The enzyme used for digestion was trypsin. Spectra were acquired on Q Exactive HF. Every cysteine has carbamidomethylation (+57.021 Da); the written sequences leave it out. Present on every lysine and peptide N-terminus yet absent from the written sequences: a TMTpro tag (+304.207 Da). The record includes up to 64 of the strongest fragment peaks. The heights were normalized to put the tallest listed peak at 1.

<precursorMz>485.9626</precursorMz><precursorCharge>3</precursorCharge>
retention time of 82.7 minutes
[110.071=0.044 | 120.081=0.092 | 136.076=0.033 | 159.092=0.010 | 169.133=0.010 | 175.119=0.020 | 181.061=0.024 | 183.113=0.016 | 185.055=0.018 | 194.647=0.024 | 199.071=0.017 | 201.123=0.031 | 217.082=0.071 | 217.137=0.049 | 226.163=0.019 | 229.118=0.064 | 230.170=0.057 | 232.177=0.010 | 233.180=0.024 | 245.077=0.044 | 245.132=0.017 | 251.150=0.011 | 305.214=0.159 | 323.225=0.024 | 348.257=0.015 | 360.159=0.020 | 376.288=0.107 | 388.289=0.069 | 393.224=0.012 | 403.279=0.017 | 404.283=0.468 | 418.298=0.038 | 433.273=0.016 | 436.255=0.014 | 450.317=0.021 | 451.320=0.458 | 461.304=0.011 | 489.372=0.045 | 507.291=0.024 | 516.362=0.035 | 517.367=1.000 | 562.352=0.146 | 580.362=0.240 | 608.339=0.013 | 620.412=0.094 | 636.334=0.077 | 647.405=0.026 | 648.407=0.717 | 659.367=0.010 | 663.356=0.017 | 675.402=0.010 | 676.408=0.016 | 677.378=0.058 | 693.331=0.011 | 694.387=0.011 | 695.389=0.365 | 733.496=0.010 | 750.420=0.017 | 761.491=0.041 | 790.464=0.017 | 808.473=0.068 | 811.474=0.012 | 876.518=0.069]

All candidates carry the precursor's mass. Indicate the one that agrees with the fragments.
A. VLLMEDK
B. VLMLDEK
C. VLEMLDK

B, that is, VLMLDEK. Series b and y, matched ions: 6 for A, 10 for B and 4 for C.

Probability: 99%
Annotation:
mz,ion
451.320,y1+
226.163,y1++
580.362,y2+
695.389,y3+
808.473,y4+
404.283,b1+
517.367,b2+
648.407,b3+
761.491,b4+
876.518,b5+
562.352,y2-H2O+
677.378,y3-H2O+
790.464,y4-H2O+
376.288,a1+
489.372,a2+
620.412,a3+
733.496,a4+
201.123,LD-CO internal
217.082,DE-CO internal
217.137,LM-CO internal
229.118,LD internal
245.077,DE internal
245.132,LM internal
360.159,MLD internal
305.214,tag ion